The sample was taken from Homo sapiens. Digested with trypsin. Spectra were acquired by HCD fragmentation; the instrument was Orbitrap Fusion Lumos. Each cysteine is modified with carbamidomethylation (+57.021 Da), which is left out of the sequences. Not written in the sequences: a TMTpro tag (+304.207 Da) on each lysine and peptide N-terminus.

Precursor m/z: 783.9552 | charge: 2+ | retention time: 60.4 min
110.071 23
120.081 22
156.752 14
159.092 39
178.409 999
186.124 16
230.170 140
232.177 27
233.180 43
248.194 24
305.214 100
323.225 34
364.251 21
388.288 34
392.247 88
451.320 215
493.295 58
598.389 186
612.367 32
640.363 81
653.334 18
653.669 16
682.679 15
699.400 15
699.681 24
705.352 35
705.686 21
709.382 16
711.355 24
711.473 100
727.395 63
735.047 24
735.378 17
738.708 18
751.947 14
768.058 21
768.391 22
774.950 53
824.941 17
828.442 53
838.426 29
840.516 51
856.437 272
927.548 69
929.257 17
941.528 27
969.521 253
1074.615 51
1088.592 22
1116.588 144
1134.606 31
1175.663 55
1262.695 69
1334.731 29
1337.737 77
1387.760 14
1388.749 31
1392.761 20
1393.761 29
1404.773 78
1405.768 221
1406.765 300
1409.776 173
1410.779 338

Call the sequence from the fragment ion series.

With m/z 783.9552 and charge 2+, the precursor has a neutral mass of 1565.896 Da.

Stepping through the y ions from the C-terminus, beginning from water plus a proton (19.018):
y1 451.320: +432.302 = K(+304.21)
y2 598.389: +147.069 = F
y3 711.473: +113.084 = L/I
y4 840.516: +129.043 = E
y5 927.548: +87.032 = S
y6 1074.615: +147.067 = F
y7 1175.663: +101.048 = T
Remaining mass between the last y ion and MH+: 391.24 = S with the terminal +304.21

Starting from a proton (1.007), the b series reads from the N-terminus:
b1 392.247: +391.240 = S with the terminal +304.21
b2 493.295: +101.048 = T
b3 640.363: +147.068 = F
b4 727.395: +87.032 = S
b5 856.437: +129.042 = E
b6 969.521: +113.084 = L/I
b7 1116.588: +147.067 = F
Between the last b ion and the whole peptide (MH+ - H2O): 432.30 = K(+304.21)

Match = STFSEIFK, mass (calc.) = 1565.895 Da. The mass differences alone cannot distinguish L from I.

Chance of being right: 99%
Peak labels:
120.081  imm. F
305.214  whole tag
364.251  a1+
392.247  b1+
451.320  y1+
493.295  b2+
598.389  y2+
612.367  a3+
640.363  b3+
699.400  a4+
709.382  b4-H2O+
711.473  y3+
727.395  b4+
774.950  precursor-H2O++
828.442  a5+
838.426  b5-H2O+
840.516  y4+
856.437  b5+
927.548  y5+
941.528  a6+
969.521  b6+
1074.615  y6+
1088.592  a7+
1116.588  b7+
1175.663  y7+